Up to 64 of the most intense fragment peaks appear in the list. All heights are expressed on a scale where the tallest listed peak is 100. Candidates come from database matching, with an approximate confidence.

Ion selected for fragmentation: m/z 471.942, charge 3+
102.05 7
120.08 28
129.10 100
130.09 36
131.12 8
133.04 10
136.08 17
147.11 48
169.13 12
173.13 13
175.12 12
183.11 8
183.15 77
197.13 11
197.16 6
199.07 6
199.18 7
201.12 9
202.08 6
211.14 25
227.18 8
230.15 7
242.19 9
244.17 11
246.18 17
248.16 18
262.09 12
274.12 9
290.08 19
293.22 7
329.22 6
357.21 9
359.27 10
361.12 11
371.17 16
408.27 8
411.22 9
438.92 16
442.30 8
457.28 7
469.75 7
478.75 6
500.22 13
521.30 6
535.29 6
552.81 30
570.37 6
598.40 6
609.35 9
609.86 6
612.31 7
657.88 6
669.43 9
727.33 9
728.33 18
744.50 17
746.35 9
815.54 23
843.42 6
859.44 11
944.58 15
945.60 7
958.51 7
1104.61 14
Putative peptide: VPIC(cam)EAGSKILVK
ID confidence: almost certain
Modifications: carbamidomethylation on C4
Formula: C63H112N16O18S
Theoretical neutral mass: 1412.8061 Da
Cleavages seen: 9 of 12
Measured neutral mass: 1412.804 Da
Labelled peaks:
- y1, 147.11
- y2, 246.18
- y3, 359.27
- y7, 744.50
- y8, 815.54
- y8++, 408.27
- y9, 944.58
- y10, 1104.61
- y10++, 552.81
- y11++, 609.35
- y12++, 657.88
- y12+++, 438.92
- b2, 197.13
- y1-H2O, 129.10
- y1-NH3, 130.09
- a2, 169.13
- int. SKI, 329.22
- int. C(cam)EA, 361.12
- int. PIC(cam), 371.17
- int. SKIL, 442.30
- int. PIC(cam)E, 500.22
- E immonium, 102.05
- C(cam) immonium, 133.04

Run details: Conditions of this sample: run type: standard. Fragmented by HCD. These are synthetic peptides, not a digest.